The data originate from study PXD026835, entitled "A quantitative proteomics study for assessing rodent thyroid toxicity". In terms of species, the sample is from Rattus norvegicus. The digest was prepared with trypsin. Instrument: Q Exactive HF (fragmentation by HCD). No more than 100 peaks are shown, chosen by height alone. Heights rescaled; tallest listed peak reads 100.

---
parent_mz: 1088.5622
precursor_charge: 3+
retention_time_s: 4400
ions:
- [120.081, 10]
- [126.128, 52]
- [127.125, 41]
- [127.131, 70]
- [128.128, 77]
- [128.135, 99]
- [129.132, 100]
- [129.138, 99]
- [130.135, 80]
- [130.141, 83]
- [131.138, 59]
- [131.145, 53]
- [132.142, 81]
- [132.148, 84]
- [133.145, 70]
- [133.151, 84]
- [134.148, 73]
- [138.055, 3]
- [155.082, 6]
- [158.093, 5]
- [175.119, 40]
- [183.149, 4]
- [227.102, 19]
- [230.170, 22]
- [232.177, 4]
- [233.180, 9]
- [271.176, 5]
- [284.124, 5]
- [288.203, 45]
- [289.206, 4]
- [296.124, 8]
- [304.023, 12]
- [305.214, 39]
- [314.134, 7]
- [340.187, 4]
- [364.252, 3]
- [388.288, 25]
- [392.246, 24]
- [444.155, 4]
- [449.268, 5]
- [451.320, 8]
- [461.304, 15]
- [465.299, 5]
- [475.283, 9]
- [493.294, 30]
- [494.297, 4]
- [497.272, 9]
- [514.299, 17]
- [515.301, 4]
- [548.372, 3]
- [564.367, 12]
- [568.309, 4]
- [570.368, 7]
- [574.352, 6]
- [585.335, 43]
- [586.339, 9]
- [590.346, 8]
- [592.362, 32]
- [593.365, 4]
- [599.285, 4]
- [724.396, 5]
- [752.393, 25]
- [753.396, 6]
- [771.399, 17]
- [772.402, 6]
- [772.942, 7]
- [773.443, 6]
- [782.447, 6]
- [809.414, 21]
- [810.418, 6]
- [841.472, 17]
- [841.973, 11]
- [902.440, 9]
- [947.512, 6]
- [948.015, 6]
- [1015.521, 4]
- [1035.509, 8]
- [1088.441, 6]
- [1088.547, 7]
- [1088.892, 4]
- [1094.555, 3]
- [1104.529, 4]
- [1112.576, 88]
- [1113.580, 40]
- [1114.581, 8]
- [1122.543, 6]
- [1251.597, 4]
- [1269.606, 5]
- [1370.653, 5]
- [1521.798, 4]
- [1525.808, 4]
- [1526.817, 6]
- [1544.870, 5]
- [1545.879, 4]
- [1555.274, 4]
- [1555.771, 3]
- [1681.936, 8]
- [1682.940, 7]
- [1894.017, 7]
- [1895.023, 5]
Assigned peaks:
ion	m/z
y(1)	175.119
y(2)	288.203
y(4)	514.299
y(5)	585.335
y(7)	771.399
y(8)	902.440
y(9)	1015.521
y(10)	1112.576
y(11)	1544.870
y(11) 2+	772.942
y(12)	1681.936
y(12) 2+	841.472
y(14)	1894.017
y(14) 2+	947.512
b(1)	392.246
b(2)	493.294
b(3)	592.362
b(4)	752.393
b(5)	809.414
b(7)	1035.509
b(8)	1122.543
b(9)	1269.606
b(10)	1370.653
y(1)-NH3	158.093
y(2)-NH3	271.176
y(4)-NH3	497.272
y(5)-NH3	568.309
b(2)-H2O	475.283
b(3)-H2O	574.352
b(8)-H2O	1104.529
b(9)-H2O	1251.597
a(1)	364.252
a(2)	465.299
a(3)	564.367
a(4)	724.396
int GP	155.082
int PE	227.102
int GPE	284.124
int PES-H2O	296.124
int PES	314.134
int PEL	340.187
int C[+57.0215]GPE	444.155
int HK[+304.2071]	570.368
int PLMGEA	599.285
int PDHK[+304.2071]	782.447
imm. F	120.081
whole tag	305.214
reporter ion	126.128
reporter ion	127.125
reporter ion	127.131
reporter ion	128.128
reporter ion	128.135
reporter ion	129.132
reporter ion	129.138
reporter ion	130.135
reporter ion	130.141
reporter ion	131.138
reporter ion	131.145
reporter ion	132.142
reporter ion	132.148
reporter ion	133.145
reporter ion	133.151
reporter ion	134.148
y(2) isotope	289.206
b(2) isotope	494.297
y(4) isotope	515.301
y(5) isotope	586.339
b(3) isotope	593.365
b(4) isotope	753.396
y(7) isotope	772.402
y(11) 2+ isotope	773.443
b(5) isotope	810.418
y(12) 2+ isotope	841.973
y(14) 2+ isotope	948.015
y(10) isotope	1113.580
y(10) 2nd isotope	1114.581
y(11) isotope	1545.879
y(12) isotope	1682.940
y(14) isotope	1895.023
Proposed sequence: [+304.2071]-STVC[+57.0215]GPESFTPDHK[+304.2071]PLMGEAPELR (very high)
Formula: C130[13C]14H229N33[15N]4O44S2
Monoisotopic mass: 3262.6612 Da
Precursor error: +1.1 ppm
Intensity explained: 93%
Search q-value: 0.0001
Protein match: Sarcosine dehydrogenase, mitochondrial (Sardh, Q64380)
Protein positions: 379-402
Protein's organism: Rattus norvegicus
Observed mass: 3262.665 Da
Stretches of unproven order: P6-E7, P11-D12, G18-E19, P21-E22